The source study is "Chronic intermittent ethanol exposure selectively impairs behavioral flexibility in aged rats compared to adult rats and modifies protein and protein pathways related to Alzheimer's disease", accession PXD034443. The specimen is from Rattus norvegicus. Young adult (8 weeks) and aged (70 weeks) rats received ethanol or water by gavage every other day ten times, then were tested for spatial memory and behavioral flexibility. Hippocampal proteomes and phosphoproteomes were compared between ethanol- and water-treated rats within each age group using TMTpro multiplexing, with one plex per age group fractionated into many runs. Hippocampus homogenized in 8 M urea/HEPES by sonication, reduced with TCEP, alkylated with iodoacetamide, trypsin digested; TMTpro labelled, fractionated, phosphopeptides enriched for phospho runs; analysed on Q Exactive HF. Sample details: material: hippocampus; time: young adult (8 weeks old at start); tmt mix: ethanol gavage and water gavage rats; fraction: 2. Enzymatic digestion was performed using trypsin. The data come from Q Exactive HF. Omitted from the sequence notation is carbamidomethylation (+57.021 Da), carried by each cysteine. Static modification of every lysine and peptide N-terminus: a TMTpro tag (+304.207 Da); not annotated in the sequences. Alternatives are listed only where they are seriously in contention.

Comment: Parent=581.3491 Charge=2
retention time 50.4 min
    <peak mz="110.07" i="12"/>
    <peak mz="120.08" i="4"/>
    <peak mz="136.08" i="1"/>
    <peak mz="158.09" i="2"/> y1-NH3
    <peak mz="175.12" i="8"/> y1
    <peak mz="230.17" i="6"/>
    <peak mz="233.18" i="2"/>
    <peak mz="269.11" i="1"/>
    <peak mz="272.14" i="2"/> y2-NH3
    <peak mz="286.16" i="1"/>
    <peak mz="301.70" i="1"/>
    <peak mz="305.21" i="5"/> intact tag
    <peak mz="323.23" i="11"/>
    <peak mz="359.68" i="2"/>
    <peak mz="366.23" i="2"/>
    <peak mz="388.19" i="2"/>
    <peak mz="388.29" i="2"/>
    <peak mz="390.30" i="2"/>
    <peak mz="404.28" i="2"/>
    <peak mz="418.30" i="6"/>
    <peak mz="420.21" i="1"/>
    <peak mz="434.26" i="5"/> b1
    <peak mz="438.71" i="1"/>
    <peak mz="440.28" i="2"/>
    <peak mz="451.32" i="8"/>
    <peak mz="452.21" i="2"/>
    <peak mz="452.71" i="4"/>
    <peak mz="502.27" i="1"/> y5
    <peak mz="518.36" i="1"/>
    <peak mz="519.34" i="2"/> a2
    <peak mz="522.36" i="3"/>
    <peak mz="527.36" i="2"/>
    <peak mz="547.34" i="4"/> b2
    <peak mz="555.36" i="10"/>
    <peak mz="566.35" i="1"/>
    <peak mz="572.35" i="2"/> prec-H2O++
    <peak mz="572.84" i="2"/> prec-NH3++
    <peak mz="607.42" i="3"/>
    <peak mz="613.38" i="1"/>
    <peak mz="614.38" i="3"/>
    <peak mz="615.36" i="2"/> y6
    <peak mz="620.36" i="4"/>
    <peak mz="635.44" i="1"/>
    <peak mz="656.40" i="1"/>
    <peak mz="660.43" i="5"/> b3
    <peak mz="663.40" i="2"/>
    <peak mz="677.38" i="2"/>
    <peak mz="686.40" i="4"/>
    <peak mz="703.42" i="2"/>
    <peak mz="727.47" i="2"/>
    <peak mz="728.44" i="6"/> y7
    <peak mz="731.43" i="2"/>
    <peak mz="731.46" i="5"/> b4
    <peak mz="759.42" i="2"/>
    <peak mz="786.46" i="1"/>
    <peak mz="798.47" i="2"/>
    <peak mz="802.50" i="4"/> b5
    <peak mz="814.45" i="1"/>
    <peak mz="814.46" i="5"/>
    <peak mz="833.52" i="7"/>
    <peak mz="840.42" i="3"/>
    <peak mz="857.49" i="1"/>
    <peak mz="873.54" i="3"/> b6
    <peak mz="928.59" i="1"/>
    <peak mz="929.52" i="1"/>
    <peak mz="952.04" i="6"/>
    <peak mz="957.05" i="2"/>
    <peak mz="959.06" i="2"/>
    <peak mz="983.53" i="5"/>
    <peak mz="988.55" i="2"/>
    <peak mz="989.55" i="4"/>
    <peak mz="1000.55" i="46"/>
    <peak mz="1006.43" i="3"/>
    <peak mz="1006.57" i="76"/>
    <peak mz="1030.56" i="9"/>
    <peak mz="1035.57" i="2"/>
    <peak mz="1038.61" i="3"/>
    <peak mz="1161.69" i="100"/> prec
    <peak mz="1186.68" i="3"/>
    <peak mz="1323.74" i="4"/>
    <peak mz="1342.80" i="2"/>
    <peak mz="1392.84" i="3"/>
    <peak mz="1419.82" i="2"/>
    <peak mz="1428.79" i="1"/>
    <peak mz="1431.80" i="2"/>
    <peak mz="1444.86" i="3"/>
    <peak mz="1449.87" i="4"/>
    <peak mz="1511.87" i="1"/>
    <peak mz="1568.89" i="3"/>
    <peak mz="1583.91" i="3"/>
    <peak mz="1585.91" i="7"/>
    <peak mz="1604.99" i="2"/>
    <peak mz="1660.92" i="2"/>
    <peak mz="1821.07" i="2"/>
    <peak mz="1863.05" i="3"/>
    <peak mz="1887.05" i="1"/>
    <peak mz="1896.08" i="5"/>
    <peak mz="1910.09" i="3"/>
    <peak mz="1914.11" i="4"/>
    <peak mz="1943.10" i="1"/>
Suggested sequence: ELIAAANR (very likely)
Modifications: only the fixed ones; Chemical formula: C44[13C]7H89N13[15N]2O15; Theoretical neutral mass: 1160.6838 Da; Cleavages seen: 7 of 7; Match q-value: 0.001; Source protein: Metabotropic glutamate receptor 3 (Grm3, P31422); Taxon: Rattus norvegicus; Observed mass: 1160.684 Da; Residues whose order the peaks leave open: none